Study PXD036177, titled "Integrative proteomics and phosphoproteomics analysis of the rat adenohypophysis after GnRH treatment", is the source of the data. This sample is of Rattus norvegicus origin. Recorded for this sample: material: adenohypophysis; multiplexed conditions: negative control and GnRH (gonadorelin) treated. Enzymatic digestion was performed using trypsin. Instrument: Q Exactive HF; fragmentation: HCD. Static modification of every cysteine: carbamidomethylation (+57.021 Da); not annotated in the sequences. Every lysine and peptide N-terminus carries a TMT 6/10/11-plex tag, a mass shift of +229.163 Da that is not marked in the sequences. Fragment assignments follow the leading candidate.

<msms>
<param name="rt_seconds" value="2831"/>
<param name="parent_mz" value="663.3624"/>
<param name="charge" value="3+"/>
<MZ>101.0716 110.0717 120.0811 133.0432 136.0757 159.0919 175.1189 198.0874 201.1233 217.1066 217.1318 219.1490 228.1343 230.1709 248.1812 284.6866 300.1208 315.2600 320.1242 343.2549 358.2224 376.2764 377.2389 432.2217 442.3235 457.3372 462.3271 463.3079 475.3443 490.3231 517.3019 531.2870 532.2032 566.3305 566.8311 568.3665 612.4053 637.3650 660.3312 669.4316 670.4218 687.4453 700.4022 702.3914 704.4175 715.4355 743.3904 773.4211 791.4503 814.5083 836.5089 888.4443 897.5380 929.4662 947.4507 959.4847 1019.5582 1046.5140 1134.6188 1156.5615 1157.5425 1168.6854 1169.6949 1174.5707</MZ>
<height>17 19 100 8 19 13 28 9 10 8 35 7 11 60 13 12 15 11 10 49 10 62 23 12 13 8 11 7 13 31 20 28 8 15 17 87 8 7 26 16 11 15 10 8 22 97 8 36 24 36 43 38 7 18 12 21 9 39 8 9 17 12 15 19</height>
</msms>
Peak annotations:
mz,ion
175.12,y1
432.22,y3
531.29,y4
660.33,y5
773.42,y6
888.44,y7
959.48,y8
1046.51,y9
1174.57,y10
343.25,b1
568.37,b3
715.44,b4
814.51,b5
1156.56,y10-H2O
1157.54,y10-NH3
315.26,a1
687.45,a4
228.13,internal-VQ
101.07,imm(Q)
120.08,imm(F)
230.17,whole tag
Rank 1: LPQFVQSADLEVQER [99%]
Modified residues: only the fixed ones; Chemical formula: C85[13C]4H143N22[15N]O28; Error: +3.8 ppm; Bond coverage: 12 of 14; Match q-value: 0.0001; Protein match: AP-3 complex subunit delta-1 (Ap3d1, F7F0K5); Position in protein: 557-571; Measured neutral mass: 1987.065 Da; Residues the ladder does not order: P2-Q3, Q13-E14
Likely also present: IVFDSIDNLEAAPHDIGHVK/4 at m/z 662.87, with y1 376.28, b2 442.32, y2 475.34, y3 612.41, b4 704.42, b5 791.45, y6 897.54, b7 1019.56